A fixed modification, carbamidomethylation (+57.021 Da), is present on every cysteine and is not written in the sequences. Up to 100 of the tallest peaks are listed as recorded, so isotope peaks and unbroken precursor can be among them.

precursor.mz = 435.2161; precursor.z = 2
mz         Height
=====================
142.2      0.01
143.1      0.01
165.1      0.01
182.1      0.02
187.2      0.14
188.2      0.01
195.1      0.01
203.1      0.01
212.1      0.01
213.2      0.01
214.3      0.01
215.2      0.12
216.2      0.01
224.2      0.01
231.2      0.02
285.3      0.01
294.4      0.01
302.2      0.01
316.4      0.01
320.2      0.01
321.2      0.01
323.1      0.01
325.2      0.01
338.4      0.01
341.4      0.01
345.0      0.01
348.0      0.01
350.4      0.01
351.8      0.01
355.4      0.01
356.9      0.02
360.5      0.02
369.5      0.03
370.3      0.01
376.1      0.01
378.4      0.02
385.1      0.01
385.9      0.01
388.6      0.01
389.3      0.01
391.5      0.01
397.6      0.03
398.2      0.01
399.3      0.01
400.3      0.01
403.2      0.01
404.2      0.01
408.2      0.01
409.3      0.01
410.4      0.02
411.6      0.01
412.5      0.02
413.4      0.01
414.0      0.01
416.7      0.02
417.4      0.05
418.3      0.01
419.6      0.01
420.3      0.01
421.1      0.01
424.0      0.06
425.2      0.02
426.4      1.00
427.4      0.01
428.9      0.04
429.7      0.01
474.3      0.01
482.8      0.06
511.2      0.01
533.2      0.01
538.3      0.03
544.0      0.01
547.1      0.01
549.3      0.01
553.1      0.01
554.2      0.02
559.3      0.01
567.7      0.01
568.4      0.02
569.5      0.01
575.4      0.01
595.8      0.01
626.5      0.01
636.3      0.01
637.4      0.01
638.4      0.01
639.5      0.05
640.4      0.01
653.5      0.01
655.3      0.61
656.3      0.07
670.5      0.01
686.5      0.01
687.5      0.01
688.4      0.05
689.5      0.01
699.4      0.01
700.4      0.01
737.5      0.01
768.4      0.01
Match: TLTKDEY
Probability: 99%
Other contenders: none in contention
Chemical formula: C38H60N8O15; Precursor mass error: -0.2 ppm; Intensity explained: 68%; Bonds covered: 2 of 6; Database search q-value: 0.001
Ions assigned: y5 at 655.3, b2 at 215.2, b6 at 688.4, a2 at 187.2, prec-H2O++ at 426.4, y5 13C at 656.3, b6 13C at 689.5

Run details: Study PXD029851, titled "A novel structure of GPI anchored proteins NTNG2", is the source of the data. This one is from Homo sapiens. Conditions of this sample: strain: Expi293F; material: purified protein from PI-PLC-released cell supernatant; genotype: transient expression of HA-NTNG2; extract: HA affinity purification, in-gel chymotrypsin digest. Proteolysis was carried out with chymotrypsin. Recorded on LTQ Orbitrap Velos. Fragment masses are of low resolution, good to about 0.5 m/z.